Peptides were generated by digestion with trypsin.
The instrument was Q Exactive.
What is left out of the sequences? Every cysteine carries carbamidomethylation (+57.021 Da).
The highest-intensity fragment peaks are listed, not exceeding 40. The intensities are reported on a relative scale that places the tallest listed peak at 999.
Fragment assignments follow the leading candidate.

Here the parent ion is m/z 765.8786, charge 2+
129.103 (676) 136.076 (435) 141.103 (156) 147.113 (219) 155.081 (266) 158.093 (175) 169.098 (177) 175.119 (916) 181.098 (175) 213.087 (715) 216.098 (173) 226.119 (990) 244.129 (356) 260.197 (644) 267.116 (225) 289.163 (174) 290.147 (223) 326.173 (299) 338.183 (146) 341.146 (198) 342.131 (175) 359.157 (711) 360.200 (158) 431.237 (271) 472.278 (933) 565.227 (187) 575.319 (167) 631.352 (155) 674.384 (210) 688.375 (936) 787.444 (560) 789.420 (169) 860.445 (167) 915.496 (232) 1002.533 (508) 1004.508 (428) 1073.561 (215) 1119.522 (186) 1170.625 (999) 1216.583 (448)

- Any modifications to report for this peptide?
  No, none.

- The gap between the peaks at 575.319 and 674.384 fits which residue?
  The peaks are 99.065 apart, matching valine (V) with residue mass 99.068.

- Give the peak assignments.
  226.12: b3-18, 175.12: y1, 1216.58: y12, 1004.51: y10, 244.13: b3, 155.08: b2-18, 674.38: y6, 341.15: int(APDG), 1119.52: y11, 158.09: y1-17, 216.10: int(GSA), 789.42: y7, 860.45: y8, 575.32: y5

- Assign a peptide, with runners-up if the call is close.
  ATAAPDGSADVSLAER
ID confidence: good

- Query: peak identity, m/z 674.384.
  m/z 674.384 is y6: the last 6 residues (VSLAER), charge 1+.

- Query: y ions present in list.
  y1, y5, y6, y7, y8, y10, y11 and y12.

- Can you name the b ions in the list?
  b3.